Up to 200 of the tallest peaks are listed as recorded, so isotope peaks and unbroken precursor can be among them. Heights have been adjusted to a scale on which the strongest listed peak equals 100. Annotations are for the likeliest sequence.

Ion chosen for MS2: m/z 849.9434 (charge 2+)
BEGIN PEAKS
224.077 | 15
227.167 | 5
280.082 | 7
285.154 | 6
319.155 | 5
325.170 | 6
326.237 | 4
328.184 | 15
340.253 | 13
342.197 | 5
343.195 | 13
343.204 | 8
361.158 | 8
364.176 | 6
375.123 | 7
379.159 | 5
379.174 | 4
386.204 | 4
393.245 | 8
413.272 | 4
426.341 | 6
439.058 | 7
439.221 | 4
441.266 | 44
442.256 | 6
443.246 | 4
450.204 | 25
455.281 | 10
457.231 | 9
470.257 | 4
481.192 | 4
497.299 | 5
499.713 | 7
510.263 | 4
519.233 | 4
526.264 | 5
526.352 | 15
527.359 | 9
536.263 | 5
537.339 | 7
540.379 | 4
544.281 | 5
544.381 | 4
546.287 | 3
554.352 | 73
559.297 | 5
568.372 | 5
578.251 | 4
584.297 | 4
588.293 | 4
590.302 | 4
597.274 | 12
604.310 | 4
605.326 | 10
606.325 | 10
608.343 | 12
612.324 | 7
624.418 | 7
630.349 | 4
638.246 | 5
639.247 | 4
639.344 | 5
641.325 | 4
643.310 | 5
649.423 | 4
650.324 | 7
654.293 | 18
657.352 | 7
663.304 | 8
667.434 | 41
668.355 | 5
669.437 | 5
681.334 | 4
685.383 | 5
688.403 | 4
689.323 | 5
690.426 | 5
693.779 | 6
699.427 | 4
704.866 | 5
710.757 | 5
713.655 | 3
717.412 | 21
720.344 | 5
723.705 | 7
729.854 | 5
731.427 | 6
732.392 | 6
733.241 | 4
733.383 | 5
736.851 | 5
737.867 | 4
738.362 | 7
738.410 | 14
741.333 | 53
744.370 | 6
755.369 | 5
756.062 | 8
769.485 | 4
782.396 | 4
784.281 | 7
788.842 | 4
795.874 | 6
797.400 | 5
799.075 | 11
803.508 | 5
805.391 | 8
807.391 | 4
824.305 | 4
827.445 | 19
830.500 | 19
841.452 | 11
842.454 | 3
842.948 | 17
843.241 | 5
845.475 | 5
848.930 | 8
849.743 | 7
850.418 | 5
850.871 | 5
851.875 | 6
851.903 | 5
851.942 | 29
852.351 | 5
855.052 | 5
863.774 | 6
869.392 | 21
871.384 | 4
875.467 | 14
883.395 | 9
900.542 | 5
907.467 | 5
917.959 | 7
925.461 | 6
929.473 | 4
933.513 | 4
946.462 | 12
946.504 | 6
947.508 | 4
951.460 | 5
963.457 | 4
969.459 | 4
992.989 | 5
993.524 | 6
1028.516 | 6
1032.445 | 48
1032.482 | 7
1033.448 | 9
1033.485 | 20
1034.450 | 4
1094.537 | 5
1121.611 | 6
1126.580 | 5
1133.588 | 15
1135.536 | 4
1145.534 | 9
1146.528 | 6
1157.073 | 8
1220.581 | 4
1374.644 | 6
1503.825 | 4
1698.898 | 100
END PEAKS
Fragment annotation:
  326.24 b3
  328.18 internal IVD
  342.20 internal DLI
  379.16 internal YQS
  379.17 y3
  413.27 a4
  441.27 b4
  450.20 y4
  554.35 b5
  590.30 y6-CH4SO
  597.27 y5
  649.42 b6-H2O
  654.29 y6
  667.43 b6
  736.85 y13++
  741.33 y7
  805.39 y8-CH4SO
  830.50 b7
  852.35 y8-NH3
  869.39 y8
  1032.45 y9
  1033.45 y9 13C
  1034.45 y9 13C2
  1145.53 y10
  1146.53 y10 13C
Proposed sequence: LIVDLIYQSGFAGM[Oxidation]R
Certainty: firm
PTMs: oxidation on M14
Chemical formula: C77H123N19O22S
Mass error: -5.2 ppm
Matched intensity: 31%
Backbone bonds with an ion: 11 of 14
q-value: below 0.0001
Measured neutral mass: 1697.872 Da

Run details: Enzymatic digestion was performed using trypsin.